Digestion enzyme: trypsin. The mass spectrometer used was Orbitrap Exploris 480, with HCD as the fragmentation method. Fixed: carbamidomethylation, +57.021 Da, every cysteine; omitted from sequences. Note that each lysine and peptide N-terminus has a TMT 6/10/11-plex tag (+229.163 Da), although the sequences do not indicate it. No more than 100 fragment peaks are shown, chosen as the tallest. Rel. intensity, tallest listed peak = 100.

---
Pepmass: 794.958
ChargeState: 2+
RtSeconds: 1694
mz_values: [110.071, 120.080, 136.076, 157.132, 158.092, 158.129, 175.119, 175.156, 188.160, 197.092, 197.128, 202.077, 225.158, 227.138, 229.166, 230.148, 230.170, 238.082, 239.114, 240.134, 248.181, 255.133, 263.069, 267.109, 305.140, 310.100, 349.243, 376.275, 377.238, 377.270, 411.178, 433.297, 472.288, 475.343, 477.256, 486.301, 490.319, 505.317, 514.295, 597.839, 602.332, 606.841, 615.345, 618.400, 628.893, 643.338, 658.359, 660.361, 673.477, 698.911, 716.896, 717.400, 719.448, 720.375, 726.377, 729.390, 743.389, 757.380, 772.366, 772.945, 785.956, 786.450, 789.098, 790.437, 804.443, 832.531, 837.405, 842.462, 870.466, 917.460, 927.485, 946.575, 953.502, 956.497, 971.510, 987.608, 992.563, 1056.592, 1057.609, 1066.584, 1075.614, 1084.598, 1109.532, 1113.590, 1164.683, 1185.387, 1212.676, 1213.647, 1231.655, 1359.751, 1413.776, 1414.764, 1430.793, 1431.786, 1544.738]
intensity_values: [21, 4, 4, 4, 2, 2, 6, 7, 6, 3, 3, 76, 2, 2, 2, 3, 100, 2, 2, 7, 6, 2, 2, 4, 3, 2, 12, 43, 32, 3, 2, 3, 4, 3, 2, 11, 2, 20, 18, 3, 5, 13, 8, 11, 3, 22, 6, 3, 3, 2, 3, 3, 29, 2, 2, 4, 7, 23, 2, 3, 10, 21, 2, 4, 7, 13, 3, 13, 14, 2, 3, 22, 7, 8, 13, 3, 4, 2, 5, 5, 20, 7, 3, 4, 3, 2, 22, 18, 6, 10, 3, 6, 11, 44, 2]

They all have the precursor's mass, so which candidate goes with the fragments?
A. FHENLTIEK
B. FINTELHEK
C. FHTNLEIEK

(A)
b and y ions matched: 17 for A, 8 for B and 14 for C.

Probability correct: 99%
Marked peaks:
110.07 → immonium H
120.08 → immonium F
230.17 → whole tag
239.11 → int(HE-CO)
267.11 → int(HE)
349.24 → a1
376.28 → y1
377.24 → b1
477.26 → b6-H2O²⁺
486.30 → a2
505.32 → y2
514.30 → b2
597.84 → y8-H2O²⁺
606.84 → y8²⁺
615.35 → a3
618.40 → y3
643.34 → b3
719.45 → y4
729.39 → a4
757.38 → b4
785.96 → precursor-H2O²⁺
786.45 → precursor-NH3²⁺
832.53 → y5
870.47 → b5
946.58 → y6
953.50 → b6-H2O
971.51 → b6
1057.61 → y7-H2O
1066.58 → b7-H2O
1075.61 → y7
1084.60 → b7
1212.68 → y8
1213.65 → b8